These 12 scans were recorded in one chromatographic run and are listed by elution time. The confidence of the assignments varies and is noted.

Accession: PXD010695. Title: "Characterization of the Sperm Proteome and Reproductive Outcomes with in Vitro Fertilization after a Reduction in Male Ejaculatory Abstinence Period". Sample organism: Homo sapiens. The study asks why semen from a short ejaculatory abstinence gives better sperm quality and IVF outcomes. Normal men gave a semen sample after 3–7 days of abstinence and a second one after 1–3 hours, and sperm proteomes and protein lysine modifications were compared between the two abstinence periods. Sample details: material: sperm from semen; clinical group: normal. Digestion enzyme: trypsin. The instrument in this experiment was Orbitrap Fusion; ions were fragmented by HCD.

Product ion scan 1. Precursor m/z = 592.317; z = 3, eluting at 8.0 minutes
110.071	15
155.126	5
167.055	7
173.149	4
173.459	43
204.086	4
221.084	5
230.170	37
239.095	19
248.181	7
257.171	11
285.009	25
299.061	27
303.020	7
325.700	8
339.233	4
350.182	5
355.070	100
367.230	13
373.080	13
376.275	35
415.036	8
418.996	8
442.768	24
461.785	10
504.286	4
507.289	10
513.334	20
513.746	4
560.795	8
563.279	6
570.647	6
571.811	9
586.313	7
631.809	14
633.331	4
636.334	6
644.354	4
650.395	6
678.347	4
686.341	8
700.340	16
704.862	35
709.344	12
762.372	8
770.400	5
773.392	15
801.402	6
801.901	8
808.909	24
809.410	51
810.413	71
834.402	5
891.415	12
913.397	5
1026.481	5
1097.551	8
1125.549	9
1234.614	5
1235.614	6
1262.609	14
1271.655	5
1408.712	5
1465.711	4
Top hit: [TMT6plex]-HHEEEIVHHK[TMT6plex] plus a sodium ion in place of a proton (+21.982 Da), site not determined, 90%
Species: Homo sapiens
Neutral mass: 1773.929 Da
Assignments: 110.07 = imm(H); 230.17 = cleaved tag; 257.17 = y2++; 325.70 = y3++; 339.23 = a1+; 367.23 = b1+; 376.28 = y1+; 504.29 = b2+; 507.29 = y6++; 513.33 = y2+; 513.75 = b6++; 563.28 = b7++; 571.81 = y7++; 586.31 = prec-H2O+++; 631.81 = b8++; 633.33 = b3+; 636.33 = y8++; 650.40 = y3+; 700.34 = b9++; 704.86 = y9++; 762.37 = b4+; 913.40 = b5+; 1026.48 = b6+; 1097.55 = a7+; 1125.55 = b7+; 1234.61 = a8+; 1235.61 = a8+ 13C; 1262.61 = b8+; 1271.66 = y8+; 1408.71 = y9+

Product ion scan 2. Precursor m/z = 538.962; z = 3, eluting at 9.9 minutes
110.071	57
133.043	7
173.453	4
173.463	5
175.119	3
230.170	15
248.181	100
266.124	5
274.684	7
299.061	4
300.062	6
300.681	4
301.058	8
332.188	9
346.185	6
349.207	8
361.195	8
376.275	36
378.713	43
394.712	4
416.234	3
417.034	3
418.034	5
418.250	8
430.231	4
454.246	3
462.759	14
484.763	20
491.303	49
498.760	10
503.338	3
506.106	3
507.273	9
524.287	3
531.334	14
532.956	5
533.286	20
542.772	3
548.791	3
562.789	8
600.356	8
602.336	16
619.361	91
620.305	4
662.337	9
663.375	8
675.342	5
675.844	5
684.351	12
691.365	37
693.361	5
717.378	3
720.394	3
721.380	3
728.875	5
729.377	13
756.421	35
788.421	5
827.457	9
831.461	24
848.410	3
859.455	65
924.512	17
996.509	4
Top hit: [TMT6plex]-TSLC[Carbamidomethyl]PAHQDK[TMT6plex], 99%
Modified residues: a TMT 6/10/11-plex tag on the N-terminus, carbamidomethylation on C4 and a TMT 6/10/11-plex tag on K10
Bond coverage: 8 of 9
Species: Homo sapiens
Neutral mass: 1613.864 Da
Cleavage: one end was not made by the enzyme
Order not shown by the fragments: T1-S2
Assignments: 110.07 = imm(H); 133.04 = imm(C(cam)); 230.17 = cleaved tag; 266.12 = internal HQ; 376.28 = y1+; 378.71 = y4++; 418.25 = b2+; 454.25 = y6-NH3++; 462.76 = y6++; 491.30 = y2+; 498.76 = b7++; 503.34 = a3+; 531.33 = b3+; 532.96 = prec-H2O+++; 533.29 = prec-NH3+++; 542.77 = y7++; 562.79 = b8++; 602.34 = y3-NH3+; 619.36 = y3+; 620.31 = b9++; 691.37 = b4+; 756.42 = y4+; 788.42 = b5+; 827.46 = y5+; 831.46 = a6+; 859.46 = b6+; 924.51 = y6+; 996.51 = b7+

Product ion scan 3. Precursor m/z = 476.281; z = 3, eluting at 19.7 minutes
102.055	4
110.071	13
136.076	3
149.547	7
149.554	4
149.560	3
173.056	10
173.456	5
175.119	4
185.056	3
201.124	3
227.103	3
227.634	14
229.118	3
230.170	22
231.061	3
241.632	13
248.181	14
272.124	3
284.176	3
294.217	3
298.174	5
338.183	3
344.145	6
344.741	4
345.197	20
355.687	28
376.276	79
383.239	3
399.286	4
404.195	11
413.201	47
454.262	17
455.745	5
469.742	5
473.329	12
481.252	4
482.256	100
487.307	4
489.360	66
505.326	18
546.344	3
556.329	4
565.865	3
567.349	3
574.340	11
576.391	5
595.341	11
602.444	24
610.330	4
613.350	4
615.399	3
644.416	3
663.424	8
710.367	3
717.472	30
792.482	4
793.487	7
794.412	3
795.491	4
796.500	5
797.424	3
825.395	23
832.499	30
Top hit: [TMT6plex]-DHIN[Deamidated]DIIK[TMT6plex], 99%
Modified residues: a TMT 6/10/11-plex tag on the N-terminus, deamidation on N4 and a TMT 6/10/11-plex tag on K8
Bond coverage: 7 of 7
Species: Homo sapiens
Neutral mass: 1425.821 Da
Order not shown by the fragments: none
Assignments: 110.07 = imm(H); 201.12 = internal IN[Deamidated]-CO; 229.12 = internal IN[Deamidated]; 230.17 = cleaved tag; 231.06 = internal N[Deamidated]D; 241.63 = b2++; 298.17 = b3++; 344.15 = internal IN[Deamidated]D; 345.20 = b1+; 355.69 = b4++; 376.28 = y1+; 404.20 = b5-H2O++; 413.20 = b5++; 454.26 = a2+; 469.74 = b6++; 482.26 = b2+; 489.36 = y2+; 567.35 = a3+; 595.34 = b3+; 602.44 = y3+; 710.37 = b4+; 717.47 = y4+; 825.40 = b5+; 832.50 = y5+

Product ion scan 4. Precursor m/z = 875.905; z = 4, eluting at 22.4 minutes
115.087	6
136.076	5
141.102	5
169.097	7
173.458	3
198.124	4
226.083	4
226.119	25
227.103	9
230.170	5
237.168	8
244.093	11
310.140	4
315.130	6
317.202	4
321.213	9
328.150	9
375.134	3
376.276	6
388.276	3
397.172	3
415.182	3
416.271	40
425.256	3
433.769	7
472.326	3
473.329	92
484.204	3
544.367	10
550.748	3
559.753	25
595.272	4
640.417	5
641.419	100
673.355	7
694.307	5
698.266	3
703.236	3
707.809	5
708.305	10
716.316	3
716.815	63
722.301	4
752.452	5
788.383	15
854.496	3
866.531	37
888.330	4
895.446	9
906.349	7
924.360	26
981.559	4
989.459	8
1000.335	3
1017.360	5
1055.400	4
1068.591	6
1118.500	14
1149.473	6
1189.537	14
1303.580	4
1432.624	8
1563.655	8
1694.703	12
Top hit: [TMT6plex]-SVPC[Carbamidomethyl]DSNEANEMM[Oxidation]PETSSGYSDPQPAPK[TMT6plex] with an M+1 precursor, 75%; alternatively [TMT6plex]-SVPC[Carbamidomethyl]DSNEANEM[Oxidation]MPETSSGYSDPQPAPK[TMT6plex] with an M+1 precursor, 10%
Neutral mass: 3499.591 Da (M+1 peak)
Assignments (first sequence): 136.08 = imm(Y); 141.10 = internal PA-CO; 169.10 = internal PA; 198.12 = internal PQ-CO; 226.08 = internal NE-H2O; 226.12 = internal PQ; 227.10 = internal PE; 230.17 = cleaved tag; 237.17 = y2++; 244.09 = internal NE; 310.14 = internal PET-H2O; 315.13 = internal NEA; 317.20 = b1+; 321.21 = y4++; 328.15 = internal PET; 375.13 = internal NEM; 376.28 = y1+; 388.28 = a2+; 415.18 = internal PETS; 416.27 = b2+; 425.26 = y6-NH3++; 433.77 = y6++; 473.33 = y2+; 544.37 = y3+; 641.42 = y4+; 673.36 = b4+; 703.24 = internal PC[Carbamidomethyl]DSNE; 752.45 = y5-NH3+; 788.38 = b5+; 866.53 = y6+; 895.45 = y15++; 981.56 = y7+; 989.46 = b7+; 1068.59 = y8+; 1118.50 = b8+; 1189.54 = b9+; 1303.58 = b10+; 1432.62 = b11+; 1563.66 = b12+

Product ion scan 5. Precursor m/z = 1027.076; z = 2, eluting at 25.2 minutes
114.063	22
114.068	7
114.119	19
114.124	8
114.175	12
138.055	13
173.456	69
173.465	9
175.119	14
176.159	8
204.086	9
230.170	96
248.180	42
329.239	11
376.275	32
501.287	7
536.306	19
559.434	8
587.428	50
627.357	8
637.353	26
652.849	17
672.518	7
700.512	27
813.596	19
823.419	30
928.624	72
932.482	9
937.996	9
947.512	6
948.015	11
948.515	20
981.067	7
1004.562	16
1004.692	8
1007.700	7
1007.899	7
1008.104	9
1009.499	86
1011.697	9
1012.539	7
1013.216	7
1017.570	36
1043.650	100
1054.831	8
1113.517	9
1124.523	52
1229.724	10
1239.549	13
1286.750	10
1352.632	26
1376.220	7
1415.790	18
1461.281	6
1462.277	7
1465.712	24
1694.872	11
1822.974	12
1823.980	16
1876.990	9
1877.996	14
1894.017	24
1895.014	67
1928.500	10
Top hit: [TMT6plex]-K[TMT6plex]ILDDWGETC[Carbamidomethyl]K[TMT6plex] with an M+1 precursor, 99%
Modified residues: a TMT 6/10/11-plex tag on the N-terminus, a TMT 6/10/11-plex tag on K1, carbamidomethylation on C10 and a TMT 6/10/11-plex tag on K11
Bond coverage: 10 of 10
Species: Homo sapiens
Neutral mass: 2052.137 Da (M+1 peak)
Order not shown by the fragments: none
Assignments: 230.17 = cleaved tag; 376.28 = y1+; 536.31 = y2+; 559.43 = a1+; 587.43 = b1+; 637.35 = y3+; 672.52 = a2+; 700.51 = b2+; 813.60 = b3+; 823.42 = y5+; 928.62 = b4+; 1009.50 = y6+; 1017.57 = prec-H2O++; 1043.65 = b5+; 1124.52 = y7+; 1229.72 = b6+; 1239.55 = y8+; 1286.75 = b7+; 1352.63 = y9+; 1415.79 = b8+; 1465.71 = y10+

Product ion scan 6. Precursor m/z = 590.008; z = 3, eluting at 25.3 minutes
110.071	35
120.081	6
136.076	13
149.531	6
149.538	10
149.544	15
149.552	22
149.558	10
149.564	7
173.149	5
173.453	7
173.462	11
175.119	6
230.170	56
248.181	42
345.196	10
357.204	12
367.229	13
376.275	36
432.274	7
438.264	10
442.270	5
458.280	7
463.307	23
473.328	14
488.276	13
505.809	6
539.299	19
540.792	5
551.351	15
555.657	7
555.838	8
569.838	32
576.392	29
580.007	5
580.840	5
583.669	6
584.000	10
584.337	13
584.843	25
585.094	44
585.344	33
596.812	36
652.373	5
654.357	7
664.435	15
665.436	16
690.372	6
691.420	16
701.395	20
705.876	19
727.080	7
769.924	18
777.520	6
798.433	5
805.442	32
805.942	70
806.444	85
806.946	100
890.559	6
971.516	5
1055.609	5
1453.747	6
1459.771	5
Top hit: [TMT6plex]-HALIIYDDLSK[TMT6plex] with a sodium ion in place of a proton (+21.982 Da) (unlocalised), 90%
Species: Homo sapiens
Neutral mass: 1767.002 Da
Assignments: 110.07 = imm(H); 136.08 = imm(Y); 230.17 = cleaved tag; 367.23 = b1+; 376.28 = y1+; 438.26 = b2+; 463.31 = y2+; 539.30 = b7++; 551.35 = b3+; 576.39 = y3+; 584.00 = prec-H2O+++; 584.34 = prec-H2O+++ 13C; 596.81 = b8++; 664.44 = b4+; 691.42 = y4+; 701.40 = y10++; 777.52 = b5+

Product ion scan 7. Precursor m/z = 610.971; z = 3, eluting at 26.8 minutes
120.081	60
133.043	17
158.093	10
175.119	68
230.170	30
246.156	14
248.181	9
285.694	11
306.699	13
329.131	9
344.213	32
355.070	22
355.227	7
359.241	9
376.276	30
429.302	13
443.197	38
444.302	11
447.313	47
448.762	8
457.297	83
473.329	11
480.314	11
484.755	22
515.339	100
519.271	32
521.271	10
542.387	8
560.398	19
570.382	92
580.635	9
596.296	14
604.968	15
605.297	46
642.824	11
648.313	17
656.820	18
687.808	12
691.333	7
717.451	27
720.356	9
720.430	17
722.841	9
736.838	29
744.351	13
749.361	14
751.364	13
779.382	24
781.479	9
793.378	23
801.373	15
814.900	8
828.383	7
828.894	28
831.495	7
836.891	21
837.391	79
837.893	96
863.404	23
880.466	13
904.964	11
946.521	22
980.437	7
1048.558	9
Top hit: [TMT6plex]-NLLFNDNTEC[Carbamidomethyl]LAR, carrying a sodium ion in place of a proton (+21.982 Da) at an undetermined site, 90%
Species: Homo sapiens
Neutral mass: 1829.891 Da
Assignments: 120.08 = imm(F); 133.04 = imm(C(cam)); 158.09 = y1-NH3+; 175.12 = y1+; 230.17 = cleaved tag; 246.16 = y2+; 344.21 = b1+; 359.24 = y3+; 429.30 = a2+; 457.30 = b2+; 519.27 = y4+; 542.39 = a3+; 570.38 = b3+; 604.97 = prec-H2O+++; 605.30 = prec-NH3+++; 648.31 = y5+; 687.81 = y11++; 717.45 = b4+; 744.35 = y12++; 749.36 = y6+; 831.50 = b5+; 863.40 = y7+

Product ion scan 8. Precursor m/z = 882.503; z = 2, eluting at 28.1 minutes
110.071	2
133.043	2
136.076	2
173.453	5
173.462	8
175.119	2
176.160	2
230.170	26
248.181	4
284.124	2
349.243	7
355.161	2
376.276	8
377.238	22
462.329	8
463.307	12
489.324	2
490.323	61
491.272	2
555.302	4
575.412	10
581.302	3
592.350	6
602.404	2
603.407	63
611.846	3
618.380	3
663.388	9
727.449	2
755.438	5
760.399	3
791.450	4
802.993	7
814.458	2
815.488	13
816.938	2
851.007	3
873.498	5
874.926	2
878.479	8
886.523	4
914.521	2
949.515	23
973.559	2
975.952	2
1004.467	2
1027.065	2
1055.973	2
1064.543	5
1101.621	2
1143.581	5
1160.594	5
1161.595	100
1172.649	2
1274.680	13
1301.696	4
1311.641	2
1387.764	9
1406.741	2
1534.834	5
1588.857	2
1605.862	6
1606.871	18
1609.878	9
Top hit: [TMT6plex]-FLIPN[Deamidated]ASQAESK[TMT6plex], 99%
Modified residues: a TMT 6/10/11-plex tag on the N-terminus, deamidation on N5 and a TMT 6/10/11-plex tag on K12
Bond coverage: 11 of 11
Species: Homo sapiens
Neutral mass: 1762.991 Da
Order not shown by the fragments: none
Assignments: 230.17 = cleaved tag; 284.12 = internal PN[Deamidated]A; 349.24 = a1+; 376.28 = y1+; 377.24 = b1+; 462.33 = a2+; 463.31 = y2+; 490.32 = b2+; 575.41 = a3+; 581.30 = y9++; 592.35 = y3+; 603.41 = b3+; 663.39 = y4+; 791.45 = y5+; 815.49 = b5+; 873.50 = prec-H2O++; 878.48 = y6+; 886.52 = b6+; 949.52 = y7+; 973.56 = b7+; 1064.54 = y8+; 1101.62 = b8+; 1143.58 = y9-H2O+; 1161.60 = y9+; 1172.65 = b9+; 1274.68 = y10+; 1301.70 = b10+; 1387.76 = y11+

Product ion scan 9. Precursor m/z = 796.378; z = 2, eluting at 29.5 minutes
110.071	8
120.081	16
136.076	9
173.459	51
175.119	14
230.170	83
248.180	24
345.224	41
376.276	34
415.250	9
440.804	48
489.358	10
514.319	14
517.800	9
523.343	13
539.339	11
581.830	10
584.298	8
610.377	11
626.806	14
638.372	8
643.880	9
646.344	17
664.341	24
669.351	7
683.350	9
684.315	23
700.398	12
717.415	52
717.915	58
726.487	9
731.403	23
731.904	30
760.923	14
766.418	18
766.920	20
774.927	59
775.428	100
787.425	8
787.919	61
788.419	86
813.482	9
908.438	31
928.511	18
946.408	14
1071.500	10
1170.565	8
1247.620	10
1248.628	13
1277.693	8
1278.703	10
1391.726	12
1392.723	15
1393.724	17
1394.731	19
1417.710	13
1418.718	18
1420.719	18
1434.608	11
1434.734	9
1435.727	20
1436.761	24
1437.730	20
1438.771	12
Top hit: [TMT6plex]-GMLDFDYVC[Carbamidomethyl]SR, 65%; alternatively something else, 35%
Neutral mass: 1590.741 Da
Assignments: 120.08 = imm(F); 136.08 = imm(Y); 175.12 = y1+; 230.17 = cleaved tag; 646.34 = b4+; 684.32 = y5+; 908.44 = b6+; 946.41 = y7+; 1071.50 = b7+; 1170.57 = b8+

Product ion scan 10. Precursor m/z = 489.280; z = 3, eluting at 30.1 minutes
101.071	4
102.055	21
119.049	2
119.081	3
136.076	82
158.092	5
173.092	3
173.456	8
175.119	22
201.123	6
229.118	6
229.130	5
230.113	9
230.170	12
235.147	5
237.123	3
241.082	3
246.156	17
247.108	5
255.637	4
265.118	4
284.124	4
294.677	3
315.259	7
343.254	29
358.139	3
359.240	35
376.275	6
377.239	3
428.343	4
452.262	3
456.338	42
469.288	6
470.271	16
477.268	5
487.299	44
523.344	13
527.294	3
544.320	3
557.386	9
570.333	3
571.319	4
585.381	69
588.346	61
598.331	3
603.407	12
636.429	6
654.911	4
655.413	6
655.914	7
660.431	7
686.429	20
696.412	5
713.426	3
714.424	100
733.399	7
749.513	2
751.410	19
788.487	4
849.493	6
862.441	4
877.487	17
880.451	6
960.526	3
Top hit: [TMT6plex]-LLEEYTQLAR with an M+1 precursor, 99%
Modified residues: a TMT 6/10/11-plex tag on the N-terminus
Bond coverage: 9 of 9
Species: Homo sapiens
Neutral mass: 1464.818 Da (M+1 peak)
Order not shown by the fragments: none
Assignments: 101.07 = imm(Q); 102.06 = imm(E); 136.08 = imm(Y); 158.09 = y1-NH3+; 175.12 = y1+; 229.13 = y2-NH3+; 230.11 = internal TQ; 230.17 = cleaved tag; 237.12 = internal YT-CO; 246.16 = y2+; 247.11 = internal YT-H2O; 265.12 = internal YT; 294.68 = y5++; 315.26 = a1+; 343.25 = b1+; 359.24 = y3+; 428.34 = a2+; 456.34 = b2+; 469.29 = y4-H2O+; 470.27 = y4-NH3+; 487.30 = y4+; 557.39 = a3+; 570.33 = y5-H2O+; 571.32 = y5-NH3+; 585.38 = b3+; 588.35 = y5+; 686.43 = a4+; 696.41 = b4-H2O+; 714.42 = b4+; 733.40 = y6-H2O+; 751.41 = y6+; 849.49 = a5+; 862.44 = y7-H2O+; 877.49 = b5+; 880.45 = y7+; 960.53 = b6-H2O+

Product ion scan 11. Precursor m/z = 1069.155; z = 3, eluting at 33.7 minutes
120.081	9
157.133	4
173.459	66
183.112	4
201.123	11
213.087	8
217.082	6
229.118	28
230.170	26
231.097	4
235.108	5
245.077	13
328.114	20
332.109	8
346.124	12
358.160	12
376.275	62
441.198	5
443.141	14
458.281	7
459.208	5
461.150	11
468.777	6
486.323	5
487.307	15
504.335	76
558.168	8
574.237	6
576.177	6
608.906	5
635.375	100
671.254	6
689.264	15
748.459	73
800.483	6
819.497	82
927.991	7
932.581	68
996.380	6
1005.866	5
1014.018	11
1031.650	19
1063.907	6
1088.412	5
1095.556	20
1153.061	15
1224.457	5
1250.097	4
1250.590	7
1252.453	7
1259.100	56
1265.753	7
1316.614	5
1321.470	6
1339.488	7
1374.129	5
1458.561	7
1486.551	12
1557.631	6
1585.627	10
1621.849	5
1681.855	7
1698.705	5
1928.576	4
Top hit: LDETDDPDDYGDRESGC[Carbamidomethyl]SFVLALMQK[TMT6plex], 99%
Modified residues: carbamidomethylation on C17 and a TMT 6/10/11-plex tag on K26
Bond coverage: 17 of 25
Species: Homo sapiens
Neutral mass: 3204.443 Da
Order not shown by the fragments: L1-D2, P7-D8, G11-D12, R13-C17, S18-F19
Assignments: 120.08 = imm(F); 201.12 = a2+; 213.09 = internal DP; 217.08 = internal TD; 229.12 = b2+; 230.17 = cleaved tag; 231.10 = internal ET; 235.11 = internal SF; 245.08 = internal DE; 328.11 = internal DDP; 332.11 = internal TDD; 346.12 = internal DET; 358.16 = b3+; 376.28 = y1+; 441.20 = b4-H2O+; 443.14 = internal DDPD; 458.28 = y6-NH3++; 459.21 = b4+; 461.15 = internal DETD; 486.32 = y2-H2O+; 487.31 = y2-NH3+; 504.34 = y2+; 574.24 = b5+; 635.38 = y3+; 671.25 = b6-H2O+; 689.26 = b6+; 748.46 = y4+; 819.50 = y5+; 927.99 = y14++; 932.58 = y6+; 1005.87 = b18-NH3++; 1014.02 = y16++; 1031.65 = y7+; 1095.56 = y17++; 1153.06 = y18++; 1250.10 = y20-H2O++; 1250.59 = y20-NH3++; 1259.10 = y20++; 1265.75 = y9+; 1316.61 = y21++; 1374.13 = y22++; 1681.86 = y13-NH3+

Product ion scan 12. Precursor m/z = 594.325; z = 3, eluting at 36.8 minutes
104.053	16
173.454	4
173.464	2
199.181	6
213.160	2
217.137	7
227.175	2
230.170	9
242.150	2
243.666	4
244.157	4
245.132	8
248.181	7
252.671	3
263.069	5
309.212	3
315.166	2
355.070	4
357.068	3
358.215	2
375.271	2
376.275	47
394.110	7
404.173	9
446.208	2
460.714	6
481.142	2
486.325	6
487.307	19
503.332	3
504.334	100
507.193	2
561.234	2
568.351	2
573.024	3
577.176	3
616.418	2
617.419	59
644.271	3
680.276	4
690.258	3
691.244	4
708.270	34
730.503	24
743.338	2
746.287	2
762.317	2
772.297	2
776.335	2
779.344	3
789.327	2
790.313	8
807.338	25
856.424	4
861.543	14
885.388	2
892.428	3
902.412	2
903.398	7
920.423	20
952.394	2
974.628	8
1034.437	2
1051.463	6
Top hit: M[Oxidation]DMSNIVLMLIQK[TMT6plex], 95%
Modified residues: oxidation on M1 and a TMT 6/10/11-plex tag on K13
Bond coverage: 10 of 12
Species: Homo sapiens
Neutral mass: 1779.953 Da
Order not shown by the fragments: M1-D2, N5-I6
Assignments: 104.05 = imm(M); 199.18 = internal LI-CO; 213.16 = internal IV; 217.14 = internal LM-CO; 227.18 = internal LI; 230.17 = cleaved tag; 242.15 = internal IQ; 244.16 = y2-NH3++; 245.13 = internal LM; 252.67 = y2++; 263.07 = b2+; 309.21 = y3++; 315.17 = internal SNI; 358.22 = internal LML; 376.28 = y1+; 394.11 = b3+; 446.21 = internal MSNI; 481.14 = b4+; 486.33 = y2-H2O+; 487.31 = y2-NH3+; 504.33 = y2+; 577.18 = b5-H2O+; 617.42 = y3+; 644.27 = b6-CH4SO+; 680.28 = a6+; 690.26 = b6-H2O+; 691.24 = b6-NH3+; 708.27 = b6+; 730.50 = y4+; 743.34 = b7-CH4SO+; 779.34 = a7+; 789.33 = b7-H2O+; 790.31 = b7-NH3+; 807.34 = b7+; 856.42 = b8-CH4SO+; 861.54 = y5+; 892.43 = a8+; 902.41 = b8-H2O+; 903.40 = b8-NH3+; 920.42 = b8+; 974.63 = y6+; 1034.44 = b9-NH3+; 1051.46 = b9+